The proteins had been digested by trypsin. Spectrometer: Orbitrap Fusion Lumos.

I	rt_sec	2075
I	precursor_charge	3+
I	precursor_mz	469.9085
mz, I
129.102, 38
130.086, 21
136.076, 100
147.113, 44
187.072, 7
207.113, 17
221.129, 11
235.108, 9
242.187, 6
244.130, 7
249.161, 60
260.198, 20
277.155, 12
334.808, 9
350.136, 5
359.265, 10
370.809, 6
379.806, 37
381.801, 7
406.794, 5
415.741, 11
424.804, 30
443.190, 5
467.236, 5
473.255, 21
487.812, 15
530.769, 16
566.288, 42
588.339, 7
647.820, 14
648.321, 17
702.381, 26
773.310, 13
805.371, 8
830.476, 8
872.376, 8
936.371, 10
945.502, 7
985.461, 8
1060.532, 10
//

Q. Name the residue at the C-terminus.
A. That is lysine (K).

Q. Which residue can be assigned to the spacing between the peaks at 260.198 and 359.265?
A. The peaks are 99.067 apart, matching valine (V) with residue mass 99.068.

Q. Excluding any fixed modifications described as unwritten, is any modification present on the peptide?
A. No, none.

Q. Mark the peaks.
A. 147.113 is y1 +K | 260.198 is y2 +I | 359.265 is y3 +V | 588.339 is y5 +ND | 702.381 is y6 +N | 830.476 is y7 +K | 415.741 is y7²⁺ | 945.502 is y8 +D | 473.255 is y8²⁺ | 1060.532 is y9 +D | 530.769 is y9²⁺ | 566.288 is y10²⁺ +A | 647.820 is y11²⁺ +Y | 277.155 is b2 +LY | 129.102 is y1-H2O | 130.086 is y1-NH3 | 242.187 is y2-H2O | 249.161 is a2 | 187.072 is internal AD | 207.113 is internal YA-CO | 235.108 is internal YA | 244.130 is internal DK | 350.136 is internal YAD | 443.190 is internal NNDV | 136.076 is imm(Y) | 648.321 is y11²⁺+i

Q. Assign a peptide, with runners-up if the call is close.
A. LYADDKNNDVIK 0.99

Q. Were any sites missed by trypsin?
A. 1 skipped, after K6.

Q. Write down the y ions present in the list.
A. y1, y2, y3, y5, y6, y7, y8, y9, y10 and y11.

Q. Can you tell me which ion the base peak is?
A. Identity of m/z 136.076: imm(Y) - the immonium ion of tyrosine.